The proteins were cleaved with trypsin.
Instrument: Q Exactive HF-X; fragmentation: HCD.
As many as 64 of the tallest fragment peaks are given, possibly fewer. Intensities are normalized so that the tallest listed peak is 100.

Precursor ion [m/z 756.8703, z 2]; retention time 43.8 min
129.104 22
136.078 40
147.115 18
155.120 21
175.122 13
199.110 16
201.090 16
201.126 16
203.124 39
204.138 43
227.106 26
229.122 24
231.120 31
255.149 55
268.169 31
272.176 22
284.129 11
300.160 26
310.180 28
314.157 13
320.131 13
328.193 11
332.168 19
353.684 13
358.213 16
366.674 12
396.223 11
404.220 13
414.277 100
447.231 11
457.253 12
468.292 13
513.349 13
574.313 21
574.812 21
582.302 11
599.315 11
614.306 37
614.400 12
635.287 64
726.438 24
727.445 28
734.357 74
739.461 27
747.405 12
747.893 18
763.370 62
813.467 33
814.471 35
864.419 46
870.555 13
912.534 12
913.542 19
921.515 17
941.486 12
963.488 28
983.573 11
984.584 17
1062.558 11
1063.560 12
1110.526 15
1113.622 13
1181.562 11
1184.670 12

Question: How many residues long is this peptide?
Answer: Number of residues: 14.

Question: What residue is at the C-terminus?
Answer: Residue: lysine (K).

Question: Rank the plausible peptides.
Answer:
* VMTAM(+15.99)VTPFDAEGK, probability 99%

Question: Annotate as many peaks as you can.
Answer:
147.115 → y1
204.138 → y2
404.220 → y4
763.370 → y7
864.419 → y8
963.488 → y9
1110.526 → y10
1181.562 → y11
231.120 → b2
332.168 → b3
129.104 → y1-H2O
314.157 → b3-H2O
203.124 → a2
320.131 → int TAM(+15.99)
Likely interfering peptide: EVVAEAVSPAAAAAVR, 2+, precursor 755.93. Ions: y1 175.122, b2 229.122, b3 328.193, y8 726.438, y9 813.467, y10 912.534, y11 983.573